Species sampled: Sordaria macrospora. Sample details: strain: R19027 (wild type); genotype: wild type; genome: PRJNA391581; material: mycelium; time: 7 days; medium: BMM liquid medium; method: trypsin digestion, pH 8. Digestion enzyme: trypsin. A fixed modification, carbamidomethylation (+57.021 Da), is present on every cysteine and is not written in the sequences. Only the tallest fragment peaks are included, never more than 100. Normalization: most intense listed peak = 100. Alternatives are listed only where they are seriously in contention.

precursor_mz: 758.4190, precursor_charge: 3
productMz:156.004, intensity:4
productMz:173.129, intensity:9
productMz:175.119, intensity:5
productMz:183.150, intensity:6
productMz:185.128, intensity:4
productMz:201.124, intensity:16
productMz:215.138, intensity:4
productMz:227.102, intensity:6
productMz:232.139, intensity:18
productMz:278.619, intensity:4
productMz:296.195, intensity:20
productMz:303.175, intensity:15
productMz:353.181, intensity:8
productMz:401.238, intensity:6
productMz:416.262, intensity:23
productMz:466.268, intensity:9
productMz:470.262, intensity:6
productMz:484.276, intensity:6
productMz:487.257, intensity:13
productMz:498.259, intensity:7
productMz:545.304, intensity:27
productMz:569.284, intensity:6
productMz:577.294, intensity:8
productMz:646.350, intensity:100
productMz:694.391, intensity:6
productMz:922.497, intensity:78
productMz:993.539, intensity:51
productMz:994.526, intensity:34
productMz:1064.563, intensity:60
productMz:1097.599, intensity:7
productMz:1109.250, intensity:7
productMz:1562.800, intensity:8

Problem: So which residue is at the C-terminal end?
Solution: R, arginine.

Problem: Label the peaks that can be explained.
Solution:
- a2, 173.129
- y1, 175.119
- int AI, 185.128
- b2, 201.124
- int TI, 215.138
- int PE, 227.102
- y2, 232.139
- b3-H2O, 296.195
- y3, 303.175
- b4, 401.238
- y4, 416.262
- b5-H2O, 484.276
- y5, 545.304
- y6, 646.350
- y8, 922.497
- y9, 993.539
- y10, 1064.563

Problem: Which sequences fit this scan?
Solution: VTISTPLPESAIAAYLTELAGR - high

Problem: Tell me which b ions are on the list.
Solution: b2 and b4.

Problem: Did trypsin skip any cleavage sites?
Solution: None.